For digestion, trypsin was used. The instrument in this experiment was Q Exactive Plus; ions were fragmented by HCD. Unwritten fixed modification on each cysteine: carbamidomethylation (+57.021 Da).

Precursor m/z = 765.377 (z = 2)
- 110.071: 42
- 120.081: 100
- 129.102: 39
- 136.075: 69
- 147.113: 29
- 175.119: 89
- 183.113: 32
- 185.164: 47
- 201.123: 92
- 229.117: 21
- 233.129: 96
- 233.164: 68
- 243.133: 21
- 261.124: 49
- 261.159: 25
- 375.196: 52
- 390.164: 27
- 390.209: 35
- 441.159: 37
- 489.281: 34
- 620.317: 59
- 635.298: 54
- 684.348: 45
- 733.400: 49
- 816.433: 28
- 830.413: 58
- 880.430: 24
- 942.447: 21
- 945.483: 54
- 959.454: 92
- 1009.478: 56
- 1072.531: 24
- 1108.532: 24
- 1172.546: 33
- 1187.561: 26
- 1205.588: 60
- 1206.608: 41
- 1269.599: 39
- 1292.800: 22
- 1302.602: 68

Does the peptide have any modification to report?
Yes, modified as follows: oxidation on M6.

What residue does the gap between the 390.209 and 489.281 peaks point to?
Gap 99.072: valine (V), residue mass 99.068.

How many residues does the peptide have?
Residue count: 12.

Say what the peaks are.
175.119  y1+
390.209  y3+
489.281  y4+
620.317  y5+
733.400  y6+
880.430  y7+
1009.478  y8+
1172.546  y9+
1269.599  y10+
635.298  y10++
261.159  b2+
816.433  y7-CH4SO+
945.483  y8-CH4SO+
1205.588  y10-CH4SO+
233.164  a2+
390.164  PYE internal
120.081  imm. F
136.075  imm. Y

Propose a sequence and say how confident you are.
IFPYEM(+15.99)LMVTNR 99%